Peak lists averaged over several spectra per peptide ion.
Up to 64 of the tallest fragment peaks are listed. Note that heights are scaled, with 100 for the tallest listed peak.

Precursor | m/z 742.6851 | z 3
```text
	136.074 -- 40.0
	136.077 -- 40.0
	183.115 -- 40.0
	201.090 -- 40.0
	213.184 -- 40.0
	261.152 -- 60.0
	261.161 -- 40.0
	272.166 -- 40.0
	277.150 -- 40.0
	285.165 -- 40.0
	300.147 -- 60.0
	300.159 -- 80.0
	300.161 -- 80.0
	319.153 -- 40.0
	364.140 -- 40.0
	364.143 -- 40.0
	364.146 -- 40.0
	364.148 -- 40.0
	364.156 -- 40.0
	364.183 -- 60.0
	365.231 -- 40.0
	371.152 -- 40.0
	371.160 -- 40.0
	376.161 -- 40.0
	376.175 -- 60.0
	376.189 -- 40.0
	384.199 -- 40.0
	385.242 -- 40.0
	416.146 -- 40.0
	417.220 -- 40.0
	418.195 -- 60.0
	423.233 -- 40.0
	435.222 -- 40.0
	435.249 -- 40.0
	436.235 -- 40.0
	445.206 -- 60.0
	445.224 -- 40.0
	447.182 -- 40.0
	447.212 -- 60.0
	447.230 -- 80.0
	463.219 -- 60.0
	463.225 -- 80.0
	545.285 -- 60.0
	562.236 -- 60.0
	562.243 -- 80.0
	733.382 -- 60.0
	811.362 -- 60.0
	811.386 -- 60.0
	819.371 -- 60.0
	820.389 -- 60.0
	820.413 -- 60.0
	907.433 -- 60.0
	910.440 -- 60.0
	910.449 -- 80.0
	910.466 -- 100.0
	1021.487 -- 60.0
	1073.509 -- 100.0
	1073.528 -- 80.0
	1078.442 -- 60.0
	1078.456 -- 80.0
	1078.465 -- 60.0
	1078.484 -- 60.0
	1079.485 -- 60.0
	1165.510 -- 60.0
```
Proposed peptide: EAYVVTVEGLSGDSSGLDADGGK, probability 90%
Modified residues: none
Molecular formula: C93H148N24O39
Calculated mass: 2225.0336 Da
Explained intensity: 22%
Bond coverage: 10 of 22
Residues the ladder does not order: E1-A2, V5-L10, G12-S14, S15-L17, G21-K23
Assignments:
562.243  y6
261.152  y3
445.206  b4-H2O
447.212  y5
463.219  b4
819.371  y9
1078.465  y12
1079.485  y12 isotope
1165.510  y13
136.074  Y immonium
201.090  b2
364.148  b3
376.189  y4
435.222  a4

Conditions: The biological source of the sample is Zea mays. Fragment ions were generated by CID.